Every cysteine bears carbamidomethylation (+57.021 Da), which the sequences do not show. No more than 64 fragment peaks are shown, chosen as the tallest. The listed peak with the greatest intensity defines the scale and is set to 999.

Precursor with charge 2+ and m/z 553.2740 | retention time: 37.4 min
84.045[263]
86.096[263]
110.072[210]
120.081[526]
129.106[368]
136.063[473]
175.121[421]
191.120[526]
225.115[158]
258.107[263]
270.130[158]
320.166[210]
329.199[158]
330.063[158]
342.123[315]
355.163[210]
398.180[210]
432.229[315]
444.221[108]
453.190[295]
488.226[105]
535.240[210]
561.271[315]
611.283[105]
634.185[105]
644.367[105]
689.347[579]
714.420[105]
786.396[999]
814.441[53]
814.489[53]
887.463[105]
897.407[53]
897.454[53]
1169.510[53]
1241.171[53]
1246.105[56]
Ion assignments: 175.121 -> y1 | 432.229 -> y3 | 561.271 -> y4 | 689.347 -> y5 | 786.396 -> y6 | 887.463 -> y7 | 444.221 -> y7^2+ | 320.166 -> b3 | 191.120 -> a2 | 258.107 -> int. QE | 355.163 -> int. PQE | 84.045 -> immonium E-H2O | 120.081 -> immonium F
Plausible peptides:
#1 AFTPQEWAR: secure
Modifications: none
Theoretical neutral mass: 1104.5352 Da
Intensity explained: 56%
Bonds covered: 6 of 8
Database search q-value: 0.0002
Neutral mass: 1104.533 Da
Order not fixed by the main ion series: A1-F2, W7-A8

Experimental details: Phosphoproteomic-style LC-MS/MS runs of what is probably Klebsiella pneumoniae, with peptides enriched by hydroxy acid-modified metal oxide chromatography (HAMMOC). Runs include enriched samples, a precipitate fraction and a magA-labelled sample set, each in duplicate. Proteolysis was carried out with trypsin.